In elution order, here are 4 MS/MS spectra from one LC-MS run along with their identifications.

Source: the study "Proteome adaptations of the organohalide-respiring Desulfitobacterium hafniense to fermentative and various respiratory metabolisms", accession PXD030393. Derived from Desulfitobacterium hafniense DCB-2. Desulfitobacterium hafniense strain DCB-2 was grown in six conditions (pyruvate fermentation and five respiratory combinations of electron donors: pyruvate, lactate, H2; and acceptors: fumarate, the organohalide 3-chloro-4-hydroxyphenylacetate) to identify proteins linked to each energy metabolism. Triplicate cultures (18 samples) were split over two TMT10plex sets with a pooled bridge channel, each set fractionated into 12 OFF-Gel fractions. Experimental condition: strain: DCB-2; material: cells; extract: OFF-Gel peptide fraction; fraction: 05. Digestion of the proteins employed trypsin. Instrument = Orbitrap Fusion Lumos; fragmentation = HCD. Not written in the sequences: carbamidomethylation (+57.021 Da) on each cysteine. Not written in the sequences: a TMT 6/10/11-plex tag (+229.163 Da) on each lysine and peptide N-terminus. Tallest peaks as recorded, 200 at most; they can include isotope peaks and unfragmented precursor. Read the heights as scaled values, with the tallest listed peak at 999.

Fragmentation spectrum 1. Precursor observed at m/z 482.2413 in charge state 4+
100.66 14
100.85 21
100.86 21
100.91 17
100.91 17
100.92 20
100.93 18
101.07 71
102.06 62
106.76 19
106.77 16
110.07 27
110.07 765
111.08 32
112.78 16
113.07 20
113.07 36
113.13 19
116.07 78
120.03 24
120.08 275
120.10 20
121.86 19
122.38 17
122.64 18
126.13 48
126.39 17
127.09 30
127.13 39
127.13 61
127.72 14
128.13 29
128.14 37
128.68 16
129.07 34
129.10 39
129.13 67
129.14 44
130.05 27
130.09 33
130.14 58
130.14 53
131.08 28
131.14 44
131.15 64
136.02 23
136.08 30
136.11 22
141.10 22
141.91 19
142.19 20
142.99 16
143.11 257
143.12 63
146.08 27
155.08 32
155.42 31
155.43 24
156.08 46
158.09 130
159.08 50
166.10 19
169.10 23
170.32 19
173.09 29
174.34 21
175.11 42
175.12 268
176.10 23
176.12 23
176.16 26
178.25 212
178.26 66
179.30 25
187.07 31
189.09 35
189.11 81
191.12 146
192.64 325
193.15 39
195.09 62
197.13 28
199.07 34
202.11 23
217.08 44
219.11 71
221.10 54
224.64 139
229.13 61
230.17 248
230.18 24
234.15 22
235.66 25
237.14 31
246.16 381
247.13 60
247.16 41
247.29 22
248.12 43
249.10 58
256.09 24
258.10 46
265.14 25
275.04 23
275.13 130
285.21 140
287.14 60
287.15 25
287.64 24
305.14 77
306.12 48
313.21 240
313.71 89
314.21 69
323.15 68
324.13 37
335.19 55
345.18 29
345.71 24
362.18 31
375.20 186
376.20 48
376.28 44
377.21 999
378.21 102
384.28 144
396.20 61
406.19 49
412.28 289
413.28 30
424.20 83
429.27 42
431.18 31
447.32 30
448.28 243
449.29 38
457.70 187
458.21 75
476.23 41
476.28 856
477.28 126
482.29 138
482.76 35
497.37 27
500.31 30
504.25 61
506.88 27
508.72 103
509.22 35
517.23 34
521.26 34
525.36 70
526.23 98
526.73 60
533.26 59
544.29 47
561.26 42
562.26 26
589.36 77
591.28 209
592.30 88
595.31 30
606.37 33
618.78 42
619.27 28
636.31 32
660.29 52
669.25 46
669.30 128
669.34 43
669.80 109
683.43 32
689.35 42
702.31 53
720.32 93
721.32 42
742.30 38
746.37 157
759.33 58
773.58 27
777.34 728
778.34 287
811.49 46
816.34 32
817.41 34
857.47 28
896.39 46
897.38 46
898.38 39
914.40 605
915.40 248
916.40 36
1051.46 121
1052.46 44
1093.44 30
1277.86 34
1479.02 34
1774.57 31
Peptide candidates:
1. M[Oxidation]VLTGQHHGESEEAR (confidence 0.99)
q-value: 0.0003 | Organism: Desulfitobacterium hafniense | Residues the ladder does not order: G5-Q6
Peak labels: 101.07 is immonium Q; 102.06 is immonium E; 110.07 is immonium H; 111.08 is immonium H 13C; 126.13 is reporter ion; 127.13 is reporter ion; 127.13 is reporter ion; 128.13 is reporter ion; 128.14 is reporter ion; 129.13 is reporter ion; 129.14 is reporter ion; 130.14 is reporter ion; 130.14 is reporter ion; 131.08 is internal TG-28; 131.14 is reporter ion; 131.15 is reporter ion; 158.09 is y1-17; 159.08 is internal TG; 175.12 is y1; 176.12 is y1 13C; 187.07 is internal GE; 189.09 is internal ES-28; 195.09 is internal HG; 199.07 is internal ES-18; 217.08 is internal ES; 229.13 is y2-17; 230.17 is tag ion; 246.16 is y2; 247.13 is internal HH-28; 247.16 is y2 13C; 275.13 is internal HH; 287.14 is y5-18^2; 287.64 is y5-18^2 13C; 306.12 is internal HGE-18; 323.15 is internal GQH; 324.13 is internal HGE; 375.20 is y3; 376.20 is y3 13C; 377.21 is b1; 378.21 is b1 13C; 412.28 is b2-64; 413.28 is b2-64 13C; 424.20 is internal TGQH; 448.28 is a2; 449.29 is a2 13C; 457.70 is y8^2; 458.21 is y8^2 13C; 476.28 is b2; 477.28 is b2 13C; 504.25 is y4; 517.23 is y9-18^2; 525.36 is b3-64; 526.23 is y9^2; 526.73 is y9^2 13C; 589.36 is b3; 591.28 is y5; 595.31 is b9-17^2; 618.78 is y11^2; 619.27 is y11^2 13C; 660.29 is y12-18^2; 669.30 is y12^2; 669.80 is y12^2 13C; 683.43 is b5-64; 702.31 is y6-18; 720.32 is y6; 721.32 is y6 13C; 759.33 is y7-18; 777.34 is y7; 778.34 is y7 13C; 811.49 is b6-64; 857.47 is b6-18; 896.39 is y8-18; 897.38 is y8-17; 898.38 is y8-17 13C; 914.40 is y8; 915.40 is y8 13C; 916.40 is y8 13C2; 1051.46 is y9; 1052.46 is y9 13C

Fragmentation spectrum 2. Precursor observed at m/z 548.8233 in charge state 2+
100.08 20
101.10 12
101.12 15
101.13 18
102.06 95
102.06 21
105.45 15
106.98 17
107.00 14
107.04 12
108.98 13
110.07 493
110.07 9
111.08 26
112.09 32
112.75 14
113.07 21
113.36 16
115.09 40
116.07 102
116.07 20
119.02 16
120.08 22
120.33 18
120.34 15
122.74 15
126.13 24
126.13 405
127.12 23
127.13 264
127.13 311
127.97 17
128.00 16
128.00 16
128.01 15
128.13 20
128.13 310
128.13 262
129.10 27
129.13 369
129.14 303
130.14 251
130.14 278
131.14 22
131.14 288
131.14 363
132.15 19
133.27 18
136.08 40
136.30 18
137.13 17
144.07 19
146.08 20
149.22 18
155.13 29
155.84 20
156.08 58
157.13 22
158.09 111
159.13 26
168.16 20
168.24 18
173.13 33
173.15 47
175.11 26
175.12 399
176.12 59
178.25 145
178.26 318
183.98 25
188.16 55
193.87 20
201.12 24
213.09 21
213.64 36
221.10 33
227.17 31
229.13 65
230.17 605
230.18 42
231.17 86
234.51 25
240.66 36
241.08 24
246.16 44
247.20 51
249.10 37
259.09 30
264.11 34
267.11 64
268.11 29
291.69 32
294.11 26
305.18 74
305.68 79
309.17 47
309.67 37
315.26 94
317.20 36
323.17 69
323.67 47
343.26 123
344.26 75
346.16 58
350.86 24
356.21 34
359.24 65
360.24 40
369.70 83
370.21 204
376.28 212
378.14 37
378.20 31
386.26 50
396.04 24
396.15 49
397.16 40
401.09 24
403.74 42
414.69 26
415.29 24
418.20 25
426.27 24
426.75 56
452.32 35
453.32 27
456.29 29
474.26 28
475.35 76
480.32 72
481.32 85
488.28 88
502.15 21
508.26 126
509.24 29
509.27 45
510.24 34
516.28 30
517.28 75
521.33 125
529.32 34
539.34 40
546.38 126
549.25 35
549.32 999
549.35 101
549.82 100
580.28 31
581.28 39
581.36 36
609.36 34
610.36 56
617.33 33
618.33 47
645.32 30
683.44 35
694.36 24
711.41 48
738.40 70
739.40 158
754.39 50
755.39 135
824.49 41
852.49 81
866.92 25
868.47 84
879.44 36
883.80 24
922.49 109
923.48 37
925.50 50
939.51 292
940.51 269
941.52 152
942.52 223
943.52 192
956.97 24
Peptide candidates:
1. LHQ[Deamidated]ELAR (confidence 0.99)
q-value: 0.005 | Organism: Desulfitobacterium hafniense | Residues the ladder does not order: none
Peak labels: 102.06 is immonium E; 110.07 is immonium H; 111.08 is immonium H 13C; 112.09 is immonium R-17; 126.13 is reporter ion; 126.13 is reporter ion; 127.12 is reporter ion; 127.13 is reporter ion; 127.13 is reporter ion; 128.13 is reporter ion; 128.13 is reporter ion; 128.13 is reporter ion; 129.13 is reporter ion; 129.14 is reporter ion; 130.14 is reporter ion; 130.14 is reporter ion; 131.14 is reporter ion; 131.14 is reporter ion; 131.14 is reporter ion; 132.15 is reporter ion 13C; 158.09 is y1-17; 175.12 is y1; 176.12 is y1 13C; 229.13 is y2-17; 230.17 is tag ion; 231.17 is tag ion 13C; 246.16 is y2; 309.17 is y5^2; 309.67 is y5^2 13C; 315.26 is a1; 343.26 is b1; 359.24 is y3; 369.70 is b4^2; 378.14 is internal HQ[Deamidated]E-18; 396.15 is internal HQ[Deamidated]E; 452.32 is a2; 480.32 is b2; 488.28 is y4; 509.24 is internal HQ[Deamidated]EL; 581.36 is a3; 609.36 is b3; 617.33 is y5; 738.40 is b4; 754.39 is y6

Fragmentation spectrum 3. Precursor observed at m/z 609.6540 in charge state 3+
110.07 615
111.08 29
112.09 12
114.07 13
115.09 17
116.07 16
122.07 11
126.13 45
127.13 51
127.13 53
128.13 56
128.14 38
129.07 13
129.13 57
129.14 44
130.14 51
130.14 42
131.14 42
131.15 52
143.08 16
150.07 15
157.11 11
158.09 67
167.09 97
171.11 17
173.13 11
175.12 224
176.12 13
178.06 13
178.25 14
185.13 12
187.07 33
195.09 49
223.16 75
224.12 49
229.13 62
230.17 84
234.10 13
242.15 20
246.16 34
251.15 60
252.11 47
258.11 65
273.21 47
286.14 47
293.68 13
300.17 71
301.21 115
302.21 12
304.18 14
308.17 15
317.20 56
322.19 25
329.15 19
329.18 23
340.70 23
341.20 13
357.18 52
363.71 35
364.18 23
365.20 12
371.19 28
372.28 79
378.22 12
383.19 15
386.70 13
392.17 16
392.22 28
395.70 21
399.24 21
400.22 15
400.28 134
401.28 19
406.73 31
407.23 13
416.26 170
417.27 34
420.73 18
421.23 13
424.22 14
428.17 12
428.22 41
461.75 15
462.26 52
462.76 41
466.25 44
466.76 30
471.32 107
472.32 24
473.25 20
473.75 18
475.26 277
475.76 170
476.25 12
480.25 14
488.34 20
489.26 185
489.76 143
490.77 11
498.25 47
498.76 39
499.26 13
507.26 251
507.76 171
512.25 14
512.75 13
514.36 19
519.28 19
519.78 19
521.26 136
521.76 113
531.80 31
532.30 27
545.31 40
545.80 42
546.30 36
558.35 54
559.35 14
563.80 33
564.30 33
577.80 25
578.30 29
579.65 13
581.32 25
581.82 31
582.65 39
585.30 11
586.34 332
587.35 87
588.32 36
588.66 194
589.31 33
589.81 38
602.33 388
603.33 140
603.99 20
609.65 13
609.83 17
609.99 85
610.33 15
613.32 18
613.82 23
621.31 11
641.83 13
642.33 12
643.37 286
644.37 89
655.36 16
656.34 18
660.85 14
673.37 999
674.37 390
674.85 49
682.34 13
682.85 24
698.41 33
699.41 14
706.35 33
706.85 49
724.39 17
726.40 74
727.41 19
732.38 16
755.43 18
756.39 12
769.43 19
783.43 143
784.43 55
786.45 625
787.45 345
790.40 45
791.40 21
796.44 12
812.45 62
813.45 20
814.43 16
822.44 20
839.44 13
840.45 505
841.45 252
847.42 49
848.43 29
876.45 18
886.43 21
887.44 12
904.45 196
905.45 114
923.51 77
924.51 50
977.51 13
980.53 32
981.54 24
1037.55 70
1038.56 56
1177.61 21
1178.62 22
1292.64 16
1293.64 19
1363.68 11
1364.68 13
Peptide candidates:
1. AVADGM[Oxidation]GGHLAGEVAAR (confidence 0.99)
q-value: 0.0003 | Organism: Desulfitobacterium hafniense | Residues the ladder does not order: none
Peak labels: 110.07 is immonium H; 111.08 is immonium H 13C; 112.09 is immonium R-17; 115.09 is internal AA-28; 126.13 is reporter ion; 127.13 is reporter ion; 127.13 is reporter ion; 128.13 is reporter ion; 128.14 is reporter ion; 129.07 is internal AG; 129.13 is reporter ion; 129.14 is reporter ion; 130.14 is reporter ion; 130.14 is reporter ion; 131.14 is reporter ion; 131.15 is reporter ion; 143.08 is internal AA; 157.11 is y1-18; 158.09 is y1-17; 167.09 is internal GH-28; 171.11 is internal VA; 175.12 is y1; 176.12 is y1 13C; 185.13 is internal LA; 187.07 is internal AD; 195.09 is internal GH; 223.16 is internal HL-28; 229.13 is y2-17; 230.17 is tag ion; 242.15 is internal LAG; 246.16 is y2; 251.15 is internal HL; 252.11 is internal GGH; 258.11 is internal AGE; 273.21 is a1; 286.14 is internal VAD; 300.17 is y3-17; 301.21 is b1; 302.21 is b1 13C; 308.17 is internal GHL; 317.20 is y3; 322.19 is internal HLA; 357.18 is internal AGEV; 365.20 is internal GGHL; 371.19 is internal LAGE; 372.28 is a2; 399.24 is y4-17; 400.28 is b2; 401.28 is b2 13C; 416.26 is y4; 417.27 is y4 13C; 462.26 is y9^2; 462.76 is y9^2 13C; 471.32 is b3; 472.32 is b3 13C; 490.77 is y10^2; 512.25 is b9-18^2; 512.75 is b9-18^2 13C; 519.28 is y11^2; 519.78 is y11^2 13C; 521.26 is b9^2; 521.76 is b9^2 13C; 545.31 is y5; 558.35 is a4; 559.35 is a4 13C; 577.80 is b10^2; 578.30 is b10^2 13C; 585.30 is y6-17; 586.34 is b4; 587.35 is b4 13C; 588.32 is parent-64^3; 589.31 is y13-64^2; 589.81 is y13-64^2 13C; 602.33 is y6; 603.33 is y6 13C; 609.65 is parent^3; 613.32 is b11^2; 613.82 is b11^2 13C; 621.31 is y13^2; 641.83 is b12^2; 642.33 is b12^2 13C; 643.37 is b5; 644.37 is b5 13C; 655.36 is y7-18; 656.34 is y7-17; 673.37 is y7; 674.37 is y7 13C; 706.35 is b13^2; 706.85 is b13^2 13C; 726.40 is b6-64; 727.41 is b6-64 13C; 769.43 is y8-17; 783.43 is b7-64; 784.43 is b7-64 13C; 786.45 is y8; 787.45 is y8 13C; 790.40 is b6; 791.40 is b6 13C; 840.45 is b8-64; 841.45 is b8-64 13C; 847.42 is b7; 848.43 is b7 13C; 876.45 is a8; 886.43 is b8-18; 887.44 is b8-18 13C; 904.45 is b8; 905.45 is b8 13C; 923.51 is y9; 924.51 is y9 13C; 977.51 is b9-64; 980.53 is y10; 981.54 is y10 13C; 1037.55 is y11; 1038.56 is y11 13C; 1177.61 is y13-64; 1178.62 is y13-64 13C; 1292.64 is y14-64; 1293.64 is y14-64 13C; 1363.68 is y15-64; 1364.68 is y15-64 13C

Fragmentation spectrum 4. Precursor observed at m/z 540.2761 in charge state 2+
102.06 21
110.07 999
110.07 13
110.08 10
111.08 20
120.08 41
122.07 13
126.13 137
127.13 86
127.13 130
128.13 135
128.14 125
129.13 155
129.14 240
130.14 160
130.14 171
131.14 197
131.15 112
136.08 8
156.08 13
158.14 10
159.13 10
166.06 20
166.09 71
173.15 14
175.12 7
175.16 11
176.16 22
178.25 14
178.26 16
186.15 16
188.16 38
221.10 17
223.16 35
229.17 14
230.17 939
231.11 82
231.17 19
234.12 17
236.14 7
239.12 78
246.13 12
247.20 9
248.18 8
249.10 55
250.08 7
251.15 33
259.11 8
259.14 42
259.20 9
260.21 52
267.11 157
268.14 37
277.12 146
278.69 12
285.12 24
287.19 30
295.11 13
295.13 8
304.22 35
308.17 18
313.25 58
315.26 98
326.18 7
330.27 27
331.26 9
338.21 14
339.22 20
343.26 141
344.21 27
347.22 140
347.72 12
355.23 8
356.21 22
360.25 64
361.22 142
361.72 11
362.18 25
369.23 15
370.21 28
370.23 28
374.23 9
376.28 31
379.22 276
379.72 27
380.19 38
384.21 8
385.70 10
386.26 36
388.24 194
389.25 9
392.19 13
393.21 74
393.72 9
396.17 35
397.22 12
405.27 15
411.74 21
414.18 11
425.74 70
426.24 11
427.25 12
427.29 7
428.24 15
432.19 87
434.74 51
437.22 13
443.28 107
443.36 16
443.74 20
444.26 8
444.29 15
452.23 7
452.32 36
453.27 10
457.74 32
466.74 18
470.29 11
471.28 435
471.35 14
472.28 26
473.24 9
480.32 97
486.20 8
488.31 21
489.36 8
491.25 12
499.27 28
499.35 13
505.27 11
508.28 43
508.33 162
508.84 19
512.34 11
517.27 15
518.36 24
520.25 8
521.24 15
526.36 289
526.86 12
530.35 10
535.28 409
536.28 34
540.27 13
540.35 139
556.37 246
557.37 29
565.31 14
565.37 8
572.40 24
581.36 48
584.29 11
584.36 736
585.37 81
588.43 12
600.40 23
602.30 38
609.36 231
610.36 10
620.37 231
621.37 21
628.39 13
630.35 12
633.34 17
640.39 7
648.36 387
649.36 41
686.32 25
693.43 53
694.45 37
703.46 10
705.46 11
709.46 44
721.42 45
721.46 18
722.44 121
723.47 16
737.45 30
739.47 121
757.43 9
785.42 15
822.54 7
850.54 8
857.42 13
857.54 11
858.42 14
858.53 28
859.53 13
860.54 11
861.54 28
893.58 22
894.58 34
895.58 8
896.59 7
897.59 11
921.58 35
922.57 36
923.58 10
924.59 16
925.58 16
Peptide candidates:
1. GTM[Oxidation]LHEF (confidence 0.98)
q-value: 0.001 | Organism: Desulfitobacterium hafniense | Residues the ladder does not order: none
Peak labels: 102.06 is immonium E; 110.07 is immonium H; 111.08 is immonium H 13C; 120.08 is immonium F; 126.13 is reporter ion; 127.13 is reporter ion; 127.13 is reporter ion; 128.13 is reporter ion; 128.14 is reporter ion; 129.13 is reporter ion; 129.14 is reporter ion; 130.14 is reporter ion; 130.14 is reporter ion; 131.14 is reporter ion; 131.15 is reporter ion; 166.09 is y1; 230.17 is tag ion; 231.17 is tag ion 13C; 259.20 is a1; 277.12 is y2-18; 287.19 is b1; 295.13 is y2; 360.25 is a2; 362.18 is internal LHE-18; 370.23 is b2-18; 380.19 is internal LHE; 384.21 is b5-18^2; 388.24 is b2; 389.25 is b2 13C; 393.21 is b5^2; 393.72 is b5^2 13C; 414.18 is y3-18; 432.19 is y3; 457.74 is b6^2; 471.28 is b3-64; 472.28 is b3-64 13C; 508.28 is parent-64^2; 517.27 is b3-18; 535.28 is b3; 536.28 is b3 13C; 540.27 is parent^2; 584.36 is b4-64; 585.37 is b4-64 13C; 620.37 is a4; 621.37 is a4 13C; 630.35 is b4-18; 648.36 is b4; 649.36 is b4 13C; 721.42 is b5-64; 757.43 is a5; 785.42 is b5